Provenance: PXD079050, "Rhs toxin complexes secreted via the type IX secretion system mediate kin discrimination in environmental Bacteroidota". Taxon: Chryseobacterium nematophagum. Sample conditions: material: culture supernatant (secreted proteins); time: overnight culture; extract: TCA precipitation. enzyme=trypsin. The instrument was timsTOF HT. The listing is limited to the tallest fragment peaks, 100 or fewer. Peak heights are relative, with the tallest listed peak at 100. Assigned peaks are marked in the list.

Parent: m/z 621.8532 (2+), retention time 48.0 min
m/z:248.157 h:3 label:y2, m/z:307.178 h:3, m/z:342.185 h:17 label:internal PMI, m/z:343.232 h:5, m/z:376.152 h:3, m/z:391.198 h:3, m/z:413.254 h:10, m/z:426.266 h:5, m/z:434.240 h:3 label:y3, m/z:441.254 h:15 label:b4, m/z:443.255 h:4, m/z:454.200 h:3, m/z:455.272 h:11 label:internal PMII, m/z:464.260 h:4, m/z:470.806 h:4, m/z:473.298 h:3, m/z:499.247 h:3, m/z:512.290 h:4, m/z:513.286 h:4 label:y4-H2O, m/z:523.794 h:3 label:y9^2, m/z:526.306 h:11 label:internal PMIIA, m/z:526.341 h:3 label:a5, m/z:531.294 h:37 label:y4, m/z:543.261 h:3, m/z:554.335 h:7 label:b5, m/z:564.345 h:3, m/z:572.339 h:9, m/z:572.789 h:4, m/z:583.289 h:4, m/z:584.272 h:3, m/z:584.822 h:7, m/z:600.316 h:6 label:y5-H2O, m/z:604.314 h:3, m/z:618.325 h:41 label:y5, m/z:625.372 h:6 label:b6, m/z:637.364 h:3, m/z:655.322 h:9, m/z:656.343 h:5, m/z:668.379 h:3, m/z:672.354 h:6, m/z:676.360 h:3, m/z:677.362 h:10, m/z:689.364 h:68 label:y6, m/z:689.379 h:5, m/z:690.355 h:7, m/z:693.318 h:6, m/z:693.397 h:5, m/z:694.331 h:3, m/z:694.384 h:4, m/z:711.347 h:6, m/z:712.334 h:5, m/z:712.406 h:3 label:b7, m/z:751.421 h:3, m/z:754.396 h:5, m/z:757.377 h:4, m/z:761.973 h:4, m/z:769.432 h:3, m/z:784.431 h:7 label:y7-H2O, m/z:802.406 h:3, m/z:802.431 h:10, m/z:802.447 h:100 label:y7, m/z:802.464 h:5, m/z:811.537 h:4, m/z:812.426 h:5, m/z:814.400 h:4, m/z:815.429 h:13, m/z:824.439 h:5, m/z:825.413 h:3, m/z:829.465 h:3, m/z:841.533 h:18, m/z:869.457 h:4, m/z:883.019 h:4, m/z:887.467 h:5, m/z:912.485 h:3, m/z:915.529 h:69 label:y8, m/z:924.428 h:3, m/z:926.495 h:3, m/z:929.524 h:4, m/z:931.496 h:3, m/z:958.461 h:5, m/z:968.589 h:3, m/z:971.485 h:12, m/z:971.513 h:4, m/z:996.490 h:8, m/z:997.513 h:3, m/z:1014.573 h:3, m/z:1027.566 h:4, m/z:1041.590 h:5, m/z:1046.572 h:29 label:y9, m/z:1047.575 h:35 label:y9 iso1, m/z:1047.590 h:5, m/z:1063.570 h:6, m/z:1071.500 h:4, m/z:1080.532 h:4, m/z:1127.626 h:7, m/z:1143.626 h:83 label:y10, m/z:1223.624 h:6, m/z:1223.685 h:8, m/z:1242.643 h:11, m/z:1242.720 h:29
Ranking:
1. VPMIIASPWTK: 99%
PTMs: none | Formula: C59H95N13O14S | Calculated mass: 1241.6842 Da | Intensity explained: 57% | Cleavages seen: 9 of 10 | Source protein: Phospholipase C, phosphocholine-specific (D1632_18070, A0A3M7L658) | Residues: 491-501 | Order taken from the database: T10-K11